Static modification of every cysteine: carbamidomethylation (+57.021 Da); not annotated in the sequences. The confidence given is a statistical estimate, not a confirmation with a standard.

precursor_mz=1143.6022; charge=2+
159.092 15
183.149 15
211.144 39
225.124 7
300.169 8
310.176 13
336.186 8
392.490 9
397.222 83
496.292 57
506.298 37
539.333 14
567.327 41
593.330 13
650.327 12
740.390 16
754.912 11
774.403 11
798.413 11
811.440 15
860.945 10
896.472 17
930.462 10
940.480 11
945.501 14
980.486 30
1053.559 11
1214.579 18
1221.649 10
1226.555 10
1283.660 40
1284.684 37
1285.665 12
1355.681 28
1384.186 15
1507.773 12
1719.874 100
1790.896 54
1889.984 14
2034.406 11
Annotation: {"y2 +YK": 310.176, "y4 +PV": 506.298, "y5 +S": 593.330, "y6 +F": 740.390, "y7 +A": 811.440, "y8 +E": 940.480, "y9 +L": 1053.559, "y13": 1507.773, "y15 +PD": 1719.874, "y16 +A": 1790.896, "y17 +V": 1889.984, "y17++": 945.501, "b2 +PL": 211.144, "b3 +W": 397.222, "b4 +V": 496.292, "b5 +A": 567.327, "a2": 183.149, "a5": 539.333, "LW internal": 300.169, "imm. W": 159.092}
Peptide candidates:
1) PLWVAPDGHIFLEAFSPVYK (99%)
Modified residues: none
Error: +0.6 ppm
Intensity explained: 65%
Protein's organism: Homo sapiens
Residues the ladder does not order: P1-L2, P6-D7, G8-F11, P17-V18, Y19-K20

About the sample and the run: Sample species: Homo sapiens. Conditions of this sample: run type: fraction series; strain: Hep3B; material: cells; health: hepatocellular carcinoma; method: Q Exactive, data-dependent LC-MS/MS; fraction: fraction 20. Fragmented using HCD.